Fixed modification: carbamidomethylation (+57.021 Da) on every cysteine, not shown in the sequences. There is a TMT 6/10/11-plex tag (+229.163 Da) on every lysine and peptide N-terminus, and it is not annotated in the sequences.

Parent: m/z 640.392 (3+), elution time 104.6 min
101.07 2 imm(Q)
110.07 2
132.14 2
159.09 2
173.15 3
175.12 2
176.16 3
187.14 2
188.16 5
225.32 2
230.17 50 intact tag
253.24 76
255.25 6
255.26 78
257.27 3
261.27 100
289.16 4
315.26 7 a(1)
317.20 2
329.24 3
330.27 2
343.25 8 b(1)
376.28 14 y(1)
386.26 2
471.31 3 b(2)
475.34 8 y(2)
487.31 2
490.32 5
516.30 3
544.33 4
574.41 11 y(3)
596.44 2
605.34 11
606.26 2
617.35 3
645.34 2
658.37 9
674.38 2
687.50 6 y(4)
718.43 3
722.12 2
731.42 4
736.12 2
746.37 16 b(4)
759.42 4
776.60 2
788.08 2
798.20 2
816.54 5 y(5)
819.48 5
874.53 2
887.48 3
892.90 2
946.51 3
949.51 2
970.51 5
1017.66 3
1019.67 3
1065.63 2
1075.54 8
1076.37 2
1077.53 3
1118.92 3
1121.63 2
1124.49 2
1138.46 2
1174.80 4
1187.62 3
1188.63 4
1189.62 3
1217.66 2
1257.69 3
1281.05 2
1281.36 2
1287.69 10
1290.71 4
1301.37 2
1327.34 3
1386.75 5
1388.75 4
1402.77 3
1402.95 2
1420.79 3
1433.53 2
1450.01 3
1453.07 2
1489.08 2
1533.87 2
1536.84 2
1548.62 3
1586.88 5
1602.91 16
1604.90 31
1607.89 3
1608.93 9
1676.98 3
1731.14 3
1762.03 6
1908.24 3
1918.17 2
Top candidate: LQCDKEIVVK - 0.90
Mods: only the fixed ones
Chemical formula: C77[13C]12H154N17[15N]3O23S
Monoisotopic mass: 1918.1530 Da
Share of listed intensity explained: 19%
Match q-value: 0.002

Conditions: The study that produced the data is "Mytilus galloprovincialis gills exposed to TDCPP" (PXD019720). Sample source (organism): Mytilus galloprovincialis. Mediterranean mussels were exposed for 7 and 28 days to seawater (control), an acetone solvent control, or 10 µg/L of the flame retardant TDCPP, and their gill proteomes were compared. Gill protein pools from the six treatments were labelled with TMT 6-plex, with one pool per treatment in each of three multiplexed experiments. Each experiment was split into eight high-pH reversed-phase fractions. Experimental condition: run type: fraction series; material: gills; mixed conditions: control, solvent control (acetone) and TDCPP 10 µg/L at 7 and 28 days; extract: high pH reversed-phase peptide fraction; fraction: fraction 5. Proteolysis: trypsin. Source instrument: LTQ Orbitrap Elite.